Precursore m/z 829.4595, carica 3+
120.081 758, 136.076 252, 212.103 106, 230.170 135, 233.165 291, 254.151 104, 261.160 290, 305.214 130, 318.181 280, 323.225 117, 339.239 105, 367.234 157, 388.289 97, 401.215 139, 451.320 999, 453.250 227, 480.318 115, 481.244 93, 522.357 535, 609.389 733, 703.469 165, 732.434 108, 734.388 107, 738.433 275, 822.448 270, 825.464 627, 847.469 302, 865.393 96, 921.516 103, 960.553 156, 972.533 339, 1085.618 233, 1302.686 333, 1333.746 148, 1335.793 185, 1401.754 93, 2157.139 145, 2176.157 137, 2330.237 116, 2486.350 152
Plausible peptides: {"IFGYPVGIIGNNGVLFSESAK(+304.21)": "high, 99%"}
Elemental formula: C110[13C]7H181N25[15N]2O32; Precursor error: +1.0 ppm; Intensity explained: 78%; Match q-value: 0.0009; Observed mass: 2485.357 Da
Peak labels:
imm. F 120.08
imm. Y 136.08
a2+ 233.17
int PVG 254.15
b2+ 261.16
cleaved tag 305.21
b3+ 318.18
int PVGI 367.23
y1+ 451.32
a4+ 453.25
int PVGII 480.32
b4+ 481.24
y2+ 522.36
y3+ 609.39
b7+ 734.39
y4+ 738.43
y5+ 825.46
b8+ 847.47
b9+ 960.55
y6+ 972.53
y7+ 1085.62
b13+ 1302.69
b14+ 1401.75
prec+ 2486.35

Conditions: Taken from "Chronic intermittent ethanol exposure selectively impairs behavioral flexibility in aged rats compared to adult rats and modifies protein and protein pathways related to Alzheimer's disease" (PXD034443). This one is from Rattus norvegicus. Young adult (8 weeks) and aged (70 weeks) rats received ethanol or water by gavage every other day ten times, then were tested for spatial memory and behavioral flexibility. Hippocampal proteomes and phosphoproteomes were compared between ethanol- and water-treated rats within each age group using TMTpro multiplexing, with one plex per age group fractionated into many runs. Sample details: material: hippocampus; time: young adult (8 weeks old at start); tmt mix: ethanol gavage and water gavage rats; fraction: 15. The proteins underwent trypsin digestion. MS used: Q Exactive HF.